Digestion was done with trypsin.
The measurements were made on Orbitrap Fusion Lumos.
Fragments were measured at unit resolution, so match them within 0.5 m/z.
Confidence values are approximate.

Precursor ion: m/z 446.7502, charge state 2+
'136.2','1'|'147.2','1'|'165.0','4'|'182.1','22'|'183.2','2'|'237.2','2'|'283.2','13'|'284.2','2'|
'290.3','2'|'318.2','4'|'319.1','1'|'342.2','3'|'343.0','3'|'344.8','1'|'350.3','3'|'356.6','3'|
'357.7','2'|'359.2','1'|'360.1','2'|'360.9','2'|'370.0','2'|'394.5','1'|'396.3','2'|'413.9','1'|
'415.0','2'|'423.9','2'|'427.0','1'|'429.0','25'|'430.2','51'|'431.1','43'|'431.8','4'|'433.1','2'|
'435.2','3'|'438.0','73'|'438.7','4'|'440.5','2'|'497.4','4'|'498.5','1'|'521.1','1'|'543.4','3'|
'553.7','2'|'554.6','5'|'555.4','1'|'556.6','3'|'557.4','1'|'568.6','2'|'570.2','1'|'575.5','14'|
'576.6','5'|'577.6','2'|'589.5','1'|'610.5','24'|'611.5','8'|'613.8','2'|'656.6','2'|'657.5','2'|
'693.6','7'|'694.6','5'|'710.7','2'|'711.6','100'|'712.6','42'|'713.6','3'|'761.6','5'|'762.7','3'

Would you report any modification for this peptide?
No, none.

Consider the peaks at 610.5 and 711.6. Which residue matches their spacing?
The match is threonine (T): gap 101.1, residue mass 101.0.

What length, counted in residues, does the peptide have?
7 residues long.

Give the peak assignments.
y1 = 182.1 | y2 = 283.2 | b3 = 350.3 | p-H2O^2+ = 438.0 | b4 = 497.4 | b4 isotope = 498.5 | y4 = 543.4 | b5 = 610.5 | b5 isotope = 611.5 | y5 = 656.6 | b6-H2O = 693.6 | b6 = 711.6 | b6 isotope = 712.6

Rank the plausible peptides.
VHIFLTY
Match confidence: 0.95
Alternative assignments: nothing close

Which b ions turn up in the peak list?
b3, b4, b5 and b6.

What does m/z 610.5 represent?
The signal at m/z 610.5 is annotated b5: the first 5 residues (VHIFL), charge 1+.